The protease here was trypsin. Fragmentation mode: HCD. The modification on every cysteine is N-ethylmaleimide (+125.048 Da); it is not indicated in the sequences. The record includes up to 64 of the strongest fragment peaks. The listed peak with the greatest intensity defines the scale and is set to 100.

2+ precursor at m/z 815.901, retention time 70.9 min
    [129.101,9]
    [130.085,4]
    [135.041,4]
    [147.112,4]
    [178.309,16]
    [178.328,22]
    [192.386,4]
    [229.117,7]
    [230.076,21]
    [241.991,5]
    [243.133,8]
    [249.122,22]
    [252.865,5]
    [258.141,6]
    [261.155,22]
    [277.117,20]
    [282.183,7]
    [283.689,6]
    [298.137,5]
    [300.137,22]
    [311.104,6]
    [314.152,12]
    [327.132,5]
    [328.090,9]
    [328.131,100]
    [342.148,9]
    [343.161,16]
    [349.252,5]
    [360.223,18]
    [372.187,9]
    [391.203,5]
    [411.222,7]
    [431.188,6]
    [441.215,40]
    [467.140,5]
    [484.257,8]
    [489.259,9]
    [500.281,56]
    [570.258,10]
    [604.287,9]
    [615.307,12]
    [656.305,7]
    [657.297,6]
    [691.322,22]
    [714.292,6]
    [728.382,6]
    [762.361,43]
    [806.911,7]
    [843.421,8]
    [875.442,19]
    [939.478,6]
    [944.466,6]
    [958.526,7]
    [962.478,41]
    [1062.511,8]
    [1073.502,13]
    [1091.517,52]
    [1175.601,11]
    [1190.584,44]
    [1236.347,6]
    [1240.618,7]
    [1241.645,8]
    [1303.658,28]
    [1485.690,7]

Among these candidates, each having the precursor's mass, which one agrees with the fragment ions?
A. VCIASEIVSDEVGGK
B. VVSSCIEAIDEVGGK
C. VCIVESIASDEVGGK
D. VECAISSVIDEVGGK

Candidate C. Matched fragment ions of the b and y series: 10 for A, 5 for B, 14 for C and 6 for D.

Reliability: almost certain, 99%
Fragment assignments:
* 129.101 = y1-H2O
* 130.085 = y1-NH3
* 147.112 = y1
* 229.117 = internal VE
* 261.155 = y3
* 300.137 = a2
* 314.152 = internal CI-CO
* 328.131 = b2
* 342.148 = internal CI
* 343.161 = internal EVGG
* 360.223 = y4
* 441.215 = b3
* 489.259 = y5
* 570.258 = internal CIVE
* 604.287 = y6
* 691.322 = y7
* 762.361 = y8
* 875.442 = y9
* 944.466 = y10-H2O
* 962.478 = y10
* 1073.502 = y11-H2O
* 1091.517 = y11
* 1190.584 = y12
* 1303.658 = y13